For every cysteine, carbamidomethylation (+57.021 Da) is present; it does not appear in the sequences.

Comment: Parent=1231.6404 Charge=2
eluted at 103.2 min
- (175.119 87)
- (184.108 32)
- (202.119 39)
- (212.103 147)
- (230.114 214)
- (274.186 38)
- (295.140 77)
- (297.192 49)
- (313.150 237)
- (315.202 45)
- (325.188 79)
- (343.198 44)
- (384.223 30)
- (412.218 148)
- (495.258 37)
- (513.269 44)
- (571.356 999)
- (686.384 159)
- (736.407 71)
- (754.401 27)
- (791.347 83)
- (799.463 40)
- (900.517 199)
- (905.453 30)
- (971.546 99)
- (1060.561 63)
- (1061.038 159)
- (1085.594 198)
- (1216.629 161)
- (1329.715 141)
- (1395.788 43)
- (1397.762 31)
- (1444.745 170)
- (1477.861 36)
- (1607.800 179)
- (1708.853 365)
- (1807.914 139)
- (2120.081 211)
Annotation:
175.119	y1
274.186	y2
571.356	y5
686.384	y6
799.463	y7
900.517	y8
971.546	y9
1085.594	y10
1216.629	y11
1329.715	y12
1444.745	y13
1607.800	y14
1708.853	y15
1807.914	y16
2120.081	y19
230.114	b3
343.198	b4
754.401	b8
212.103	b3-H2O
325.188	b4-H2O
736.407	b8-H2O
202.119	a3
315.202	a4
295.140	internal-PSQ-H2O
313.150	internal-PSQ
412.218	internal-PSQV
513.269	internal-PSQVT
Possible sequences:
  AGTLPSQVTYDLMNATLDPTVVR | high, 90%
Chemical formula: C107H176N28O36S
Share of listed intensity explained: 88%
Protein's organism: Myxococcus xanthus

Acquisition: The sample was obtained from Myxococcus xanthus DK 1622. Sample conditions: strain: DK1622 derivative. Proteolytic enzyme: trypsin. Instrument of acquisition: Q Exactive.